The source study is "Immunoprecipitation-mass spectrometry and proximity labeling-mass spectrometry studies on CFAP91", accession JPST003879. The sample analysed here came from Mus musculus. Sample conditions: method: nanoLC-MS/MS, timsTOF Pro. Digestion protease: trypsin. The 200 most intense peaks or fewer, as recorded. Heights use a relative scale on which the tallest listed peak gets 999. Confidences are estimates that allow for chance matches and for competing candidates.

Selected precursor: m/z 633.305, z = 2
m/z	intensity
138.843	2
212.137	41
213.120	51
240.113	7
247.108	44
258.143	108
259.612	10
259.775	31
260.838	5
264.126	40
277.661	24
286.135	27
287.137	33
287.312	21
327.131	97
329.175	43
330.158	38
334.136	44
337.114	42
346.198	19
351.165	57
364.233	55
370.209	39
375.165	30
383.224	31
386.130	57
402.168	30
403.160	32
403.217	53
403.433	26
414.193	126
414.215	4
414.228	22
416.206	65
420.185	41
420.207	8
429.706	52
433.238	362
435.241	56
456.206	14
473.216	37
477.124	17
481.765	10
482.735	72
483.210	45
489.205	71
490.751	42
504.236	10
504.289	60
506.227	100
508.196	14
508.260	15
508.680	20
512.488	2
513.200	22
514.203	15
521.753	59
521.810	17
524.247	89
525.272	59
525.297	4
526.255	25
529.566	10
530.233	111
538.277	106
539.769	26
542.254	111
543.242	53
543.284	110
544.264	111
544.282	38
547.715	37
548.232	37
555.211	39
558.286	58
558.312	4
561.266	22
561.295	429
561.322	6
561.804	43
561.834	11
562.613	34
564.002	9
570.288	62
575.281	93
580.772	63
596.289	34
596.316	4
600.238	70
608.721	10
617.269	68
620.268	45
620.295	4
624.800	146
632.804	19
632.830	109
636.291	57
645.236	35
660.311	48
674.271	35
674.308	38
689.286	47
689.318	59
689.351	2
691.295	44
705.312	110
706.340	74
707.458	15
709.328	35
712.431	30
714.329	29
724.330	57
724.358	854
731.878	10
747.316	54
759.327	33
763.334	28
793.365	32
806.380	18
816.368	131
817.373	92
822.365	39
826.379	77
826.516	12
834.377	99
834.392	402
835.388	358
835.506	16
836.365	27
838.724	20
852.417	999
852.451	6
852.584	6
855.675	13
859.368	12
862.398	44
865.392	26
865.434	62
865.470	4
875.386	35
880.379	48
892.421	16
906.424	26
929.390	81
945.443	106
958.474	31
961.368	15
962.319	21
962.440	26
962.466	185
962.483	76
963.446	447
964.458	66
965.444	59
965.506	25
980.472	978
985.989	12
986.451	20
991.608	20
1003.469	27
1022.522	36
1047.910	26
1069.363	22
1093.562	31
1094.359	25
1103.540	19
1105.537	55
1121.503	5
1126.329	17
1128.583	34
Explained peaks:
ion	m/z
y4	433.238
y5 +Q	561.295
y6 +Y	724.358
y7 +Q	852.417
y8 +Q	980.472
y9 +L	1093.562
b2 +[+57.0215]-DL	286.135
b3 +Q	414.193
b4 +Q	542.254
b5 +Y	705.312
y3-17	329.175
y4-17	416.206
y5-18	543.284
y5-17	544.264
y6-18	706.340
y8-18	962.466
y8-17	963.446
y9-18^2+	538.277
b4-18	524.247
a2	258.143
precursor-17^2+	624.800
int LQQ	370.209
int QQY	420.185
y5-18 isotope	544.282
Shortlist:
  [+57.0215]-DLQQYQSQAK, 85%
  D[+57.0215]LQQYQSQAK, 5%
Modified residues: carbamidomethylation on the N-terminus
Cleavages seen: 6 of 9
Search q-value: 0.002
Protein: Vesicle-trafficking protein SEC22b (Sec22b, O08547)
Organism: Mus musculus
Order not fixed by the main ion series: S7-K10